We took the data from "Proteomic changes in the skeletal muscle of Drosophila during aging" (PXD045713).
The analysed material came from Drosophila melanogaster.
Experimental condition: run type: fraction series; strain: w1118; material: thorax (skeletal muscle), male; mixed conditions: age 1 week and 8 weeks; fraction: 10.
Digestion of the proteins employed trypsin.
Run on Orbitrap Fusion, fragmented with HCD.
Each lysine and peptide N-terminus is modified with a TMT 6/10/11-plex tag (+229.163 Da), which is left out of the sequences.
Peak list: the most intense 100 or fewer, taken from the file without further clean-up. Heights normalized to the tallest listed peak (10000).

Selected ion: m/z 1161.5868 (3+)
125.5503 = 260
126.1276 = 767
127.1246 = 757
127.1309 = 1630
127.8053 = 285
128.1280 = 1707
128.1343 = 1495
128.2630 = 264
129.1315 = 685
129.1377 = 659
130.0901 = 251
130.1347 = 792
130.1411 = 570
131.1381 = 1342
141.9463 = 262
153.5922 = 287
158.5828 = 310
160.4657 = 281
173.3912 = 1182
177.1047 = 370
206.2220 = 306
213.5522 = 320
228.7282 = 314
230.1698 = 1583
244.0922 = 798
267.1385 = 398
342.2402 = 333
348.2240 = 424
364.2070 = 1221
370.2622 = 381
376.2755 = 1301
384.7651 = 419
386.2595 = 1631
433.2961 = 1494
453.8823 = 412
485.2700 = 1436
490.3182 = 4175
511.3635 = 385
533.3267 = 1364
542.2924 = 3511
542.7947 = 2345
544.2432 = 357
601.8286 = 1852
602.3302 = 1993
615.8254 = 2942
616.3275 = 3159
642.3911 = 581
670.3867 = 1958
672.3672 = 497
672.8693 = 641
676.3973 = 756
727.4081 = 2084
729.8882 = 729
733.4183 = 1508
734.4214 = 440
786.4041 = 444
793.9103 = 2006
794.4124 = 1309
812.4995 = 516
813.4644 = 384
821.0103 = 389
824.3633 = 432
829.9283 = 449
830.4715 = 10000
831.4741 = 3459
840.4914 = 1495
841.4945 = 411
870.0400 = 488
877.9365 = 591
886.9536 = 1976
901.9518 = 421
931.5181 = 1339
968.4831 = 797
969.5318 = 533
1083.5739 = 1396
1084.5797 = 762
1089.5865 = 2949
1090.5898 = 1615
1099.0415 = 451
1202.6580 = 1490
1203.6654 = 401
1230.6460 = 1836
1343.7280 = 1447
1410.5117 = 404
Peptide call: GVFHGLENFINEANYMSQIGTTPGWGGK
Confidence in the match: very strong, 99%
Formula: C152[13C]8H238N38[15N]2O45S
Calculated mass: 3481.7495 Da
Bond coverage: 18 of 27
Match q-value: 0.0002
Source protein: Glutamate dehydrogenase, mitochondrial (Gdh, P54385)
Position in protein: 266-293
Observed mass: 3481.739 Da
Order not fixed by the main ion series: G1-V2, N11-E12, A13-I19, G20-T21
What each peak is: y1 = 376.2755, y2 = 433.2961, y3 = 490.3182, y4 = 676.3973, y5 = 733.4183, y6 = 830.4715, y7 = 931.5181, y9 = 1089.5865, b2 = 386.2595, b3 = 533.3267, b4 = 670.3867, b5 = 727.4081, b5^2+ = 364.2070, b6 = 840.4914, b7 = 969.5318, b7^2+ = 485.2700, b8 = 1083.5739, b8^2+ = 542.2924, b9 = 1230.6460, b9^2+ = 615.8254, b10 = 1343.7280, b10^2+ = 672.3672, b12^2+ = 793.9103, b14-17^2+ = 877.9365, a4 = 642.3911, a6 = 812.4995, int. EN = 244.0922, tag ion = 230.1698, reporter ion = 126.1276, reporter ion = 127.1246, reporter ion = 127.1309, reporter ion = 128.1280, reporter ion = 128.1343, reporter ion = 129.1315, reporter ion = 129.1377, reporter ion = 130.1347, reporter ion = 130.1411, reporter ion = 131.1381, b8^2+ iso1 = 542.7947, b9^2+ iso1 = 616.3275, b10^2+ iso1 = 672.8693, y5 iso1 = 734.4214, b12^2+ iso1 = 794.4124, y6 iso1 = 831.4741, b6 iso1 = 841.4945, b8 iso1 = 1084.5797, y9 iso1 = 1090.5898